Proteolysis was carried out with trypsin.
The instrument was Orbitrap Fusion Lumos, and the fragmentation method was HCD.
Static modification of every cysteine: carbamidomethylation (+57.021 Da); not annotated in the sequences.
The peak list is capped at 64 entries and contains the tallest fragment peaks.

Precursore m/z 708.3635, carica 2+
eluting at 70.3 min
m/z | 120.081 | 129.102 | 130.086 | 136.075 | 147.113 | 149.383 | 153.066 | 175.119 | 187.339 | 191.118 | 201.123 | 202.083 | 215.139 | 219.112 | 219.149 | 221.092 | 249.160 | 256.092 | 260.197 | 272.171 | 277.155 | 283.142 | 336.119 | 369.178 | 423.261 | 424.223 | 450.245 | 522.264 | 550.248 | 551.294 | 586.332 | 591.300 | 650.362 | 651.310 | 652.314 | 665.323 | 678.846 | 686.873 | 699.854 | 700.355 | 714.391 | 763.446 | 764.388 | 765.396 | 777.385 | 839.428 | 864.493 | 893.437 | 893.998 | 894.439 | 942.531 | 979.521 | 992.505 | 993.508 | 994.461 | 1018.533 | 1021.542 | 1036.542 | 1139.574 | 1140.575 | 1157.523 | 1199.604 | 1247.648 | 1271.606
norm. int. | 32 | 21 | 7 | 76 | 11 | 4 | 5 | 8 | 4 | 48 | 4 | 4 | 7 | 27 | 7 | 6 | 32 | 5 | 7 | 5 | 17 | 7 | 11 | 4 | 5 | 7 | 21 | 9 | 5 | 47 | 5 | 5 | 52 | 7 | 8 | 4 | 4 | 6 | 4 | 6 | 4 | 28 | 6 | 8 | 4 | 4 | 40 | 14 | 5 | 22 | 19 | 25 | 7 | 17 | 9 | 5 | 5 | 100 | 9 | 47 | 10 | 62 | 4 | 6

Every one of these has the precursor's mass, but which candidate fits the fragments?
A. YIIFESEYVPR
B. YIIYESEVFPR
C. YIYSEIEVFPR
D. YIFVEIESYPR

Choice D (YIFVEIESYPR). Compare the matched b and y ions: 4 for A, 4 for B, 4 for C and 10 for D.

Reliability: almost certain
Fragment matches: 175.119 (y1+); 272.171 (y2+); 522.264 (y4+); 651.310 (y5+); 764.388 (y6+); 893.437 (y7+); 992.505 (y8+); 1139.574 (y9+); 277.155 (b2+); 424.223 (b3+); 249.160 (a2+); 699.854 (parent-NH3++); 120.081 (imm(F)); 136.075 (imm(Y)); 700.355 (parent-NH3++ iso1)